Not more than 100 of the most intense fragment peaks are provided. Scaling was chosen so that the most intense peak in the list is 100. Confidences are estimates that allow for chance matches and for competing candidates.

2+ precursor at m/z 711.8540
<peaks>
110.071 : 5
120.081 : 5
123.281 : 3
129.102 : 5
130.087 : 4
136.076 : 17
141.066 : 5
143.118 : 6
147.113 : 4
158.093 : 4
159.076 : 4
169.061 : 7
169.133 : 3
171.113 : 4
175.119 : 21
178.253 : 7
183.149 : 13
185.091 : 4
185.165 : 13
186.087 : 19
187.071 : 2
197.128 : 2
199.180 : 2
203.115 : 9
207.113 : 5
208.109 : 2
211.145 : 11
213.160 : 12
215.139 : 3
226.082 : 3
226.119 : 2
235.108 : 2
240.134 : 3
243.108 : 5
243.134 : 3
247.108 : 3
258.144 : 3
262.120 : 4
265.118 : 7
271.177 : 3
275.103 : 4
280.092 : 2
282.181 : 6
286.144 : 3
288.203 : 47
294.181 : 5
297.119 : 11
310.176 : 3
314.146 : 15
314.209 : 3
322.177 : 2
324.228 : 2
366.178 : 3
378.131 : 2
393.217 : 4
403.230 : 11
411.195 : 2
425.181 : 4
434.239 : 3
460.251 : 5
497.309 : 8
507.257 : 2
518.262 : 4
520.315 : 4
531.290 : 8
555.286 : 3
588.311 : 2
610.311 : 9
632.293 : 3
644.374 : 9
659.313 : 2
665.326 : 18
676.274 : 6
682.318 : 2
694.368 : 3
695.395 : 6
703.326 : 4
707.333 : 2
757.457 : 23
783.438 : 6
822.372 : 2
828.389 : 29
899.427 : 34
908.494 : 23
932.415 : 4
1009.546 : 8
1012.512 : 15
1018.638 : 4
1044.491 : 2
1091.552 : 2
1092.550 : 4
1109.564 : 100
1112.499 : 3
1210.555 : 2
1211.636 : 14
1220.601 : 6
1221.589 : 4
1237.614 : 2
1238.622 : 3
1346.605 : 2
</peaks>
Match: ANQPLAYFDDLR
Confidence: 99%
Elemental formula: C64H95N17O20
Mass error: -0.3 ppm
Matched intensity: 57%
Cleavages seen: 10 of 11
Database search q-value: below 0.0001
Observed mass: 1421.693 Da
Stretches of unproven order: A1-N2
Peak labels:
- F immonium, 120.081
- Y immonium, 136.076
- a2, 158.093
- b2-NH3, 169.061
- y1, 175.119
- PL-CO internal, 183.149
- b2, 186.087
- AY-CO internal, 207.113
- PL internal, 211.145
- QP internal, 226.119
- AY internal, 235.108
- NQ internal, 243.108
- y2-NH3, 271.177
- PLA internal, 282.181
- y2, 288.203
- b3-NH3, 297.119
- b3, 314.146
- FDD internal, 378.131
- y3, 403.230
- b4, 411.195
- b5-NH3, 507.257
- y4, 518.262
- y9^2, 555.286
- y10-H2O^2, 610.311
- y5, 665.326
- y6, 828.389
- y7, 899.427
- y8, 1012.512
- y9-H2O, 1091.552
- y9, 1109.564
- y10-NH3, 1220.601
- y10, 1237.614
- y10 M+1, 1238.622

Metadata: The sample was taken from Moorella thermoacetica ATCC 39073. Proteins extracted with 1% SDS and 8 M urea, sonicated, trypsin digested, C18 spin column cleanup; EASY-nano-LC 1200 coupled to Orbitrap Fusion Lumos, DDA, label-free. Sample details: strain: ATCC 39073. Digestion was done with trypsin. Instrument and fragmentation method: Orbitrap Fusion Lumos, HCD.